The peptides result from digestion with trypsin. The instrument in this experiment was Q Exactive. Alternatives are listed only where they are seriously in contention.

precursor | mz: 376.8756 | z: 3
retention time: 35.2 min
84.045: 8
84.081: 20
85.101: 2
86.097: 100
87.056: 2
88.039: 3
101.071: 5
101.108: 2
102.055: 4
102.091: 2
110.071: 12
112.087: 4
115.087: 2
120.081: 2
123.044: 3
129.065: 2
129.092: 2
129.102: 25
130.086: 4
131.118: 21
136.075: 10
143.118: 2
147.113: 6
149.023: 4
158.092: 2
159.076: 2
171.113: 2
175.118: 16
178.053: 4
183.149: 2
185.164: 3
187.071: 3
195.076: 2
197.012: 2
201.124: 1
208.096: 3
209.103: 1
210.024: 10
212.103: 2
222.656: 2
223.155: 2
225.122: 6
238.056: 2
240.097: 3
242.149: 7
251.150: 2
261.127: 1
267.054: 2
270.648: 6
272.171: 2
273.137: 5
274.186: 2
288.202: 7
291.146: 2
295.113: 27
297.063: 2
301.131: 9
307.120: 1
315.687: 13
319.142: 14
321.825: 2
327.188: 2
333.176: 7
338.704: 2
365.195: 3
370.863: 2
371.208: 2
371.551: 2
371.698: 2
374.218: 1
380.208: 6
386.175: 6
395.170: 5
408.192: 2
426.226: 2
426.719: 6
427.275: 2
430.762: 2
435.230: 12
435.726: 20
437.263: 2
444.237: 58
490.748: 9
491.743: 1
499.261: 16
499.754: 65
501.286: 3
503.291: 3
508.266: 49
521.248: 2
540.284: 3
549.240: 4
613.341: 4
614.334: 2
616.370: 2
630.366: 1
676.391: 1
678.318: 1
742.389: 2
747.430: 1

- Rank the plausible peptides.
  1. LQQEGERIR [99%]

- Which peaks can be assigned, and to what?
    84.045 imm. E-H2O
  86.097 imm. L/I
  101.071 imm. Q
  102.055 imm. E
  112.087 imm. R-NH3
  158.092 y1-NH3
  159.076 int EG-CO
  175.118 y1
  187.071 int EG
  222.656 y3²⁺
  225.122 b2-NH3
  242.149 b2
  288.202 y2
  315.687 y5²⁺
  371.698 y6-NH3²⁺
  380.208 y6²⁺
  427.275 y3-NH3
  435.230 y7-H2O²⁺
  435.726 y7-NH3²⁺
  444.237 y7²⁺
  499.261 y8-H2O²⁺
  499.754 y8-NH3²⁺
  508.266 y8²⁺
  613.341 y5-NH3
  630.366 y5
  742.389 y6-NH3

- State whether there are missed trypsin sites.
  1 missed: after R7.

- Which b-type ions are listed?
  b2.

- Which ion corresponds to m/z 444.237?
  The signal at m/z 444.237 is annotated y7²⁺: the last 7 residues (QEGERIR), charge 2+.